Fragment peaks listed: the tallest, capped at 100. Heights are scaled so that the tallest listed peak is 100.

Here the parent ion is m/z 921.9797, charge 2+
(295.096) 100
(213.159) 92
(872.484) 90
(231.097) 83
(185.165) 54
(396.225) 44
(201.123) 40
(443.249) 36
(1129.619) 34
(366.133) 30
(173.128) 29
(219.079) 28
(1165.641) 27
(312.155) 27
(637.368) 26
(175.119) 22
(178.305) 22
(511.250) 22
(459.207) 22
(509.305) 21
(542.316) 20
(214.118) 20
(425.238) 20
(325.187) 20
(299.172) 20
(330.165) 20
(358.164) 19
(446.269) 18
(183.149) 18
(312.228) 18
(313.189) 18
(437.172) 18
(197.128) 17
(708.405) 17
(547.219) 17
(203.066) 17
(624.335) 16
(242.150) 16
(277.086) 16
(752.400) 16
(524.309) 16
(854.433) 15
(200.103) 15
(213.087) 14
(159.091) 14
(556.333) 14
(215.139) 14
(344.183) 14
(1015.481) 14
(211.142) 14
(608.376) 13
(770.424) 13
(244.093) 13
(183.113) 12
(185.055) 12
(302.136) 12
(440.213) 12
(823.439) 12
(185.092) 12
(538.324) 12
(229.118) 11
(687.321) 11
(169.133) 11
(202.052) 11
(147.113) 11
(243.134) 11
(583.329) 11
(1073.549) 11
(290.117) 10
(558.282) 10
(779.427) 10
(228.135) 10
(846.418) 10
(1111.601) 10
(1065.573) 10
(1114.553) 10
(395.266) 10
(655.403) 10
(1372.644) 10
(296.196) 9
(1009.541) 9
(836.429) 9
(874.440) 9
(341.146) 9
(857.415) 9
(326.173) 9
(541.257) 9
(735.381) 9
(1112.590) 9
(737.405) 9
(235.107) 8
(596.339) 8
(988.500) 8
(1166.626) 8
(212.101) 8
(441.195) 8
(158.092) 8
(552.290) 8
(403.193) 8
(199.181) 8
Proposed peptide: VIVTEIDPINALQAAM[Oxidation]E, 50%; or VLVTEIDPINALQAAM[Oxidation]E, 50%
I/L variants: identical fragment masses.
Identified fragments for the first candidate: 185.17 (a2), 213.16 (b2), 231.10 (y2-CH4SO), 277.09 (y2-H2O), 290.12 (AAM[Oxidation] internal), 295.10 (y2), 299.17 (INA internal), 302.14 (y3-CH4SO), 312.16 (VTE-H2O internal), 312.23 (b3), 313.19 (ALQ internal), 325.19 (PIN internal), 326.17 (IDP internal), 330.17 (VTE internal), 344.18 (TEI internal), 366.13 (y3), 395.27 (b4-H2O), 396.23 (PINA internal), 437.17 (y4), 440.21 (DPIN internal), 443.25 (IVTE internal), 459.21 (TEID internal), 509.31 (PINAL internal), 524.31 (b5-H2O), 542.32 (b5), 547.22 (y5-H2O), 637.37 (PINALQ internal), 655.40 (b6), 770.42 (b7), 1165.64 (b11)

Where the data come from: Sample details: organism: Meandrina meandrites; material: coral nubbin (tissue with skeleton). The digesting enzyme was trypsin. The instrument used was Orbitrap Fusion Lumos.